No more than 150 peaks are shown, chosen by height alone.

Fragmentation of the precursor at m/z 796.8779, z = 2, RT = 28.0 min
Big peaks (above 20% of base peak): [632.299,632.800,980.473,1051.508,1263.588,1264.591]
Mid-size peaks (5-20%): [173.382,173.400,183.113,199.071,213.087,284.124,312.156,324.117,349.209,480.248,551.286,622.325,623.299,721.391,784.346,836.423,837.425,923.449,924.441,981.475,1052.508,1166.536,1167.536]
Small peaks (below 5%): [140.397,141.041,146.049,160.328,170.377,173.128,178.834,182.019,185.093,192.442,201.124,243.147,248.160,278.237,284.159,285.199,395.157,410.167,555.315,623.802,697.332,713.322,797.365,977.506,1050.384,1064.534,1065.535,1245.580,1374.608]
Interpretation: LSEPDAGSDVAAMTTK (99%)
Chemical formula: C65H109N17O27S | Calculated monoisotopic mass: 1591.7400 Da | Error: +0.8 ppm | Intensity explained: 81% | Bond coverage: 13 of 15 | Measured neutral mass: 1591.741 Da | Peptide ends: one end was not made by the enzyme
Ions assigned: 248.160 (y2) | 349.209 (y3) | 480.248 (y4) | 551.286 (y5) | 622.325 (y6) | 721.391 (y7) | 836.423 (y8) | 923.449 (y9) | 980.473 (y10) | 1051.508 (y11) | 1166.536 (y12) | 1263.588 (y13) | 632.299 (y13^2) | 201.124 (b2) | 1245.580 (y13-H2O) | 623.299 (y13-H2O^2) | 183.113 (b2-H2O) | 312.156 (b3-H2O) | 173.128 (a2) | 185.093 (internal PD-CO) | 213.087 (internal PD) | 284.124 (internal PDA) | 623.802 (y13-H2O^2 13C) | 632.800 (y13^2 13C) | 837.425 (y8 13C) | 981.475 (y10 13C) | 1052.508 (y11 13C) | 1167.536 (y12 13C) | 1264.591 (y13 13C)

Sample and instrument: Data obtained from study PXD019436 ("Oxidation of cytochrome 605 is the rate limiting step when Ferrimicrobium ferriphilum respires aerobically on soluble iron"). Taxon: Ferrimicrobium acidiphilum DSM 19497. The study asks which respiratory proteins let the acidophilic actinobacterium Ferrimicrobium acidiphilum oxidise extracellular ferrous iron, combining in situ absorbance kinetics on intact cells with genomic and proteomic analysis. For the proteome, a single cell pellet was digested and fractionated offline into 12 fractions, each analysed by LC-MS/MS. Sample conditions: run type: fraction series; strain: DSM 19497; material: cells; fraction: basic reverse phase fraction 04. Cleaved with trypsin. Instrument and fragmentation method: Orbitrap Fusion, HCD.